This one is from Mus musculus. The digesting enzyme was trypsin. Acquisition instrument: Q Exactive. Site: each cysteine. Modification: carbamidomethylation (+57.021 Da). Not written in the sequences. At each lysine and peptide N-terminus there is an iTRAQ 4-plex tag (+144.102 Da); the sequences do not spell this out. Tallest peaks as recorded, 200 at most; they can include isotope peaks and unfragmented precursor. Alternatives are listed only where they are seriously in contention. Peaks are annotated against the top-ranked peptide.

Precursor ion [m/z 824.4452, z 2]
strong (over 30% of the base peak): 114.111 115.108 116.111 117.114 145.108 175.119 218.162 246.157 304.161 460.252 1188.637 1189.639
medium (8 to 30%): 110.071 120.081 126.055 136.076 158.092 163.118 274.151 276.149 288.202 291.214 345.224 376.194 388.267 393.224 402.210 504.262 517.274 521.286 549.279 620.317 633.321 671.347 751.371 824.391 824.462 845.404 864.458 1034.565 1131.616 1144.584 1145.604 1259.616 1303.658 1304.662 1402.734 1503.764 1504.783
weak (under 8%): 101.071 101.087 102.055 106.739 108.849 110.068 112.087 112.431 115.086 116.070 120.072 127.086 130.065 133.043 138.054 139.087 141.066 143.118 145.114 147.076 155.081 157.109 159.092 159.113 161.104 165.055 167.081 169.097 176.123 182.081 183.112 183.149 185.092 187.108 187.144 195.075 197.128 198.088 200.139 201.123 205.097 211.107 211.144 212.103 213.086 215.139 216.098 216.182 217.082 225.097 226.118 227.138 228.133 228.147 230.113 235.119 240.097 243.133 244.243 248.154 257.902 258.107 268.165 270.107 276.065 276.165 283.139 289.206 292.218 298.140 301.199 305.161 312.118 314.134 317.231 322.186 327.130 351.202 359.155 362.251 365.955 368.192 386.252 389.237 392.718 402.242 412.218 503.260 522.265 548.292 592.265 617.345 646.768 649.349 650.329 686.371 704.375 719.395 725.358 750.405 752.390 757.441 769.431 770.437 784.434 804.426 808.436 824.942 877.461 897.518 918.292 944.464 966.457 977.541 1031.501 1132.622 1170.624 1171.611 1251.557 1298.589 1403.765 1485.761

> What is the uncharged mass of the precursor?
1646.876 Da, the result of (m/z minus 1.00728) times 2.

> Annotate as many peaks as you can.
175.119  y1
322.186  y2
393.224  y3
522.265  y4
650.329  y5
751.371  y6
864.458  y7
977.541  y8
1034.565  y9
1131.616  y10
1188.637  y11
1303.658  y12
1402.734  y13
246.157  b1
345.224  b2
460.252  b3
517.274  b4
671.347  b6
784.434  b7
897.518  b8
157.109  y1-H2O
158.092  y1-NH3
376.194  y3-NH3
504.262  y4-H2O
1170.624  y11-H2O
1171.611  y11-NH3
218.162  a1
317.231  a2
127.086  GP-CO internal
155.081  GP internal
187.144  LT-CO internal
197.128  LT-H2O internal
212.103  GPG internal
215.139  LT internal
230.113  TQ internal
240.097  QE-H2O internal
258.107  QE internal
268.165  PGL internal
270.107  DGP internal
327.130  DGPG internal
359.155  TQE internal
101.071  Imm-Q
102.055  Imm-E
112.087  Imm-R-NH3
120.081  Imm-F
145.108  tag ion
114.111  reporter
115.108  reporter
116.111  reporter
117.114  reporter
176.123  y1 isotope
1132.622  y10 isotope
1189.639  y11 isotope
1304.662  y12 isotope

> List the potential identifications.
TVDGPGLLTQEAFR 99%

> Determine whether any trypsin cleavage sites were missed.
Missed cleavages: none.

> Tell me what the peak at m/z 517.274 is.
The peak at m/z 517.274 is the ion b4, which here means the first 4 residues (TVDG), charge 1+.

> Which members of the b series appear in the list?
b1, b2, b3, b4, b6, b7 and b8.

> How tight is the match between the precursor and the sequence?
Calc. m/z 824.4448, error +0.5 ppm.